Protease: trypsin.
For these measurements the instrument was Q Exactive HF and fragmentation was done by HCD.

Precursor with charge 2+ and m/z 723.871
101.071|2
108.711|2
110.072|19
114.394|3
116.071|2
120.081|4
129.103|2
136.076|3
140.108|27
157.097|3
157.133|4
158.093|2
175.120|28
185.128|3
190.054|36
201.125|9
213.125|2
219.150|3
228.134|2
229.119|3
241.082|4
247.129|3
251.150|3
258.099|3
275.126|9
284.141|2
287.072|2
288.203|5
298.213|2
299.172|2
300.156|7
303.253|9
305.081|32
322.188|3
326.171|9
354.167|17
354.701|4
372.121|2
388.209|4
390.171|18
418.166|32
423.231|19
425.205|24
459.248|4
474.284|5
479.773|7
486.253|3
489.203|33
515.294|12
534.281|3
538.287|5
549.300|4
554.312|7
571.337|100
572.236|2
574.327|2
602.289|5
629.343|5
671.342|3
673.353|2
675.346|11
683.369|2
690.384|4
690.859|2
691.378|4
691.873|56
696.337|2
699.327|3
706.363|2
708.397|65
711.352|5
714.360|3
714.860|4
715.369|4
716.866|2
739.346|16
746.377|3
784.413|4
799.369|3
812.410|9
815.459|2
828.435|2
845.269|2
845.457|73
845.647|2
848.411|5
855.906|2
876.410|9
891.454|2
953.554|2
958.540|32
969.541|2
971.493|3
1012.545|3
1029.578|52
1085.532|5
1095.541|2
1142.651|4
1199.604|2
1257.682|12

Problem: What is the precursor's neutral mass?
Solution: Using (m/z − 1.00728) × 2, the mass is 1445.727 Da.

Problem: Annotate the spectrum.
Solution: 571.337 (y4), 845.457 (y6), 708.397 (y5), 691.873 (prec-CH4SO(2+)), 1029.578 (y8), 190.054 (b1), 489.203 (b4), 418.166 (b3), 958.540 (y7), 305.081 (b2), 175.120 (y1), 425.205 (b4-CH4SO), 423.231 (y6(2+)), 110.072 (imm. H), 390.171 (a3), 354.167 (b3-CH4SO), 739.346 (b6), 515.294 (y8(2+)), 1257.682 (y10), 675.346 (b6-CH4SO), 275.126 (HH internal), 812.410 (b7-CH4SO), 876.410 (b7), 201.125 (DI-CO internal), 479.773 (y7(2+)), 554.312 (y4-NH3), 300.156 (DIA internal), 538.287 (b5-CH4SO), 848.411 (a7), 602.289 (b5), 474.284 (y3), 711.352 (a6), 629.343 (y10(2+)), 288.203 (y2), 388.209 (IHH internal), 241.082 (b2-CH4SO), 354.701 (y5(2+)), 459.248 (AIHH internal), 157.133 (IA-CO internal), 714.860 (prec-H2O(2+)), 251.150 (IH internal), 322.188 (AIH internal), 1012.545 (y8-NH3), 534.281 (HPWI internal), 229.119 (DI internal), 185.128 (IA internal), 247.129 (HH-CO internal), 828.435 (y6-NH3), 298.213 (IAI internal), 158.093 (y1-NH3), 284.141 (PW internal), 1095.541 (b9-CH4SO), 287.072 (b2-H2O)

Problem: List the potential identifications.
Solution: [Acetyl]-M[Oxidation]DIAIHHPWIR
How sure: high, 99%

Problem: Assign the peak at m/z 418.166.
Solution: The peak at m/z 418.166 is assigned to b3, which represents the first 3 residues (MDI), charge 1+.

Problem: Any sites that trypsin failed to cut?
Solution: Missed cleavages: none.

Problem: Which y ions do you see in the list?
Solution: y1, y2, y3, y4, y5, y6, y7, y8 and y10.

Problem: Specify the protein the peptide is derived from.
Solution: Alpha-crystallin B chain (CRYAB, P02511), residues 1 to 11.